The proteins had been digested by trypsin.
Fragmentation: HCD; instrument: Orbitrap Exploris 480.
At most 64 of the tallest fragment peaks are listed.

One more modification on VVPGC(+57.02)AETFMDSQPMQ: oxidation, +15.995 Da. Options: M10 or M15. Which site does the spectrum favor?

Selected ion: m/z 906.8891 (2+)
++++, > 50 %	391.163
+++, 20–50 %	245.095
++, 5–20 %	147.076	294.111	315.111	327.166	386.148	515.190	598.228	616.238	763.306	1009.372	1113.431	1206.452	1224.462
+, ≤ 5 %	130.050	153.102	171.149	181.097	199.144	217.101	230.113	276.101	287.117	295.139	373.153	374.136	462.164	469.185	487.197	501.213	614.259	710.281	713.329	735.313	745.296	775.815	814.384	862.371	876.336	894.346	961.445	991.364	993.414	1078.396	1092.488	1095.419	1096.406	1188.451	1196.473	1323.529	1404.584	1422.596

The position is M15, as in VVPGC(+57.02)AETFMDSQPM(+15.99)Q. Localization to M15 is in line with y2 at 294.111, y3 at 391.163 and b13 at 1422.596; localization to M10 is not.

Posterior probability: 90%
Fragment assignments: 147.076 [y1]; 294.111 [y2]; 391.163 [y3]; 199.144 [b2]; 713.329 [b7]; 814.384 [b8]; 961.445 [b9]; 1092.488 [b10]; 1422.596 [b13]; 130.050 [y1-NH3]; 230.113 [y2-CH4SO]; 276.101 [y2-H2O]; 327.166 [y3-CH4SO]; 373.153 [y3-H2O]; 374.136 [y3-NH3]; 501.213 [y4-H2O]; 1404.584 [b13-H2O]; 171.149 [a2]; 217.101 [int(PM(+15.99)-CO)]; 245.095 [int(PM(+15.99))]; 315.111 [int(PGC(+57.02))]; 386.148 [int(PGC(+57.02)A)]; 462.164 [int(C(+57.02)AET)]; 515.190 [int(PGC(+57.02)AE)]; 616.238 [int(PGC(+57.02)AET)]